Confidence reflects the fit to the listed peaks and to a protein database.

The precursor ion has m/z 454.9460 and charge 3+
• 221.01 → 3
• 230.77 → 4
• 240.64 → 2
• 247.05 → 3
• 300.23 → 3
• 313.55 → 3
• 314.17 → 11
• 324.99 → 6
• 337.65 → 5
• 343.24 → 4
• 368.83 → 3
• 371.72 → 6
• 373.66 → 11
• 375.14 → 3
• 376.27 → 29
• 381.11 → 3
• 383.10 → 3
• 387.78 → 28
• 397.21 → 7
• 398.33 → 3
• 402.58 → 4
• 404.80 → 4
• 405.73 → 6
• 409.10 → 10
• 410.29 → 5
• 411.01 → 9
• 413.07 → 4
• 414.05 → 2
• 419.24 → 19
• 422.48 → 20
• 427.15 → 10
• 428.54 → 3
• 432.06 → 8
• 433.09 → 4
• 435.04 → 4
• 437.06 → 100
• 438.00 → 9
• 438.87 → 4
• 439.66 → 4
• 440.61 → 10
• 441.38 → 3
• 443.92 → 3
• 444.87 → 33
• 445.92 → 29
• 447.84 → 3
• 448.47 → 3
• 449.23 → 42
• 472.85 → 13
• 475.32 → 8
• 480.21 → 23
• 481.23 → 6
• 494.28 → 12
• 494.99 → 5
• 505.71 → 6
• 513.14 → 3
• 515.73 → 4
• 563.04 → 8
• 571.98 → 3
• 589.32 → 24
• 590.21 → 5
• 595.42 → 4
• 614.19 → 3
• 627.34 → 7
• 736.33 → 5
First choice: [+229.1629]-LHFFNVK[+229.1629], firm
PTMs: a TMT 6/10/11-plex tag on the N-terminus and a TMT 6/10/11-plex tag on K7
Formula: C61[13C]8H105N13[15N]2O13
Calculated mass: 1361.8225 Da
Backbone bonds with an ion: 6 of 6
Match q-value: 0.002
Observed mass: 1361.816 Da
Identified fragments: 314.17 is b3++, 343.24 is b1, 376.27 is y1, 387.78 is b4++, 444.87 is b5++, 449.23 is parent-H2O+++, 475.32 is y2, 480.21 is b2, 481.23 is b2 iso1, 494.28 is b6++, 589.32 is y3, 590.21 is y3 iso1, 627.34 is b3, 736.33 is y4

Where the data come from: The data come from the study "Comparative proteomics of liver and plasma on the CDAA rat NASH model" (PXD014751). Species sampled: Rattus norvegicus. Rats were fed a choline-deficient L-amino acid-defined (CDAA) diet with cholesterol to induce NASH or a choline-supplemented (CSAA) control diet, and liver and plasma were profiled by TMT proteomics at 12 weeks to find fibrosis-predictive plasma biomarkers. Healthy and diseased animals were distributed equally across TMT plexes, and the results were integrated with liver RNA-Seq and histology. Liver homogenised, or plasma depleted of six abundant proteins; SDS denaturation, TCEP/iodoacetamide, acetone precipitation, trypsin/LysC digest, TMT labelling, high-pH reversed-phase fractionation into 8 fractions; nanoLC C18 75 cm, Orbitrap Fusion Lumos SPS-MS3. Experimental condition: strain: Han Wistar (RjHan:WI); time: 12 weeks on diet; diet: CDAA and CSAA animals mixed in one TMT plex. Digestion enzyme: trypsin. Precursors were fragmented using CID; instrument: Orbitrap Fusion Lumos. Fragment tolerance: 0.5 m/z.